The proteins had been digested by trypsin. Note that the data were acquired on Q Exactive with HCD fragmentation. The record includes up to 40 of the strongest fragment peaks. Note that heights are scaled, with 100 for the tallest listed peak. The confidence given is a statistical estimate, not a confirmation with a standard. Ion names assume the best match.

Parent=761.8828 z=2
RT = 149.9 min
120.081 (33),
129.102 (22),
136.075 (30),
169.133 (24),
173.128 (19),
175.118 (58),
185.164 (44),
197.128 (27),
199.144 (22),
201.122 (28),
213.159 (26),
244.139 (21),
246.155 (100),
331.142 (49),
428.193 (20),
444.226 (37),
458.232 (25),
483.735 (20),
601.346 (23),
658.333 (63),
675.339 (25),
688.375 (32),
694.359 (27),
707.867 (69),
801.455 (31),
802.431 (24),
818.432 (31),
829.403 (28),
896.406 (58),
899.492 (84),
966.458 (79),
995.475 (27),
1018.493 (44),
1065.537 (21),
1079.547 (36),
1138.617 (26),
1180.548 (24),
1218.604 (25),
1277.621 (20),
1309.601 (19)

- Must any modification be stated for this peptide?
  The answer is no.

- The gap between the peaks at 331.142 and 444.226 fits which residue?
  Gap: 113.084 | Match: leucine or isoleucine (L/I) | Residue mass: 113.084

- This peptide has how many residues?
  Residues: 13.

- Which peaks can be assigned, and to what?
  - 175.118: y1
- 246.155: y2
- 458.232: y4
- 829.403: y7
- 966.458: y8
- 483.735: y8++
- 1079.547: y9
- 331.142: b3
- 444.226: b4
- 694.359: b6
- 1065.537: b9
- 1277.621: b11

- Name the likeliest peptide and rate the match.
  AMQLIHELEPDAR (secure, 99%)

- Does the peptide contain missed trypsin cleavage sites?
  No.

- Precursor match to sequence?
  The calculated m/z comes out at 761.8878, for an error of -6.5 ppm.

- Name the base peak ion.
  What appears at m/z 246.155 is y2, namely the last 2 residues (AR), charge 1+.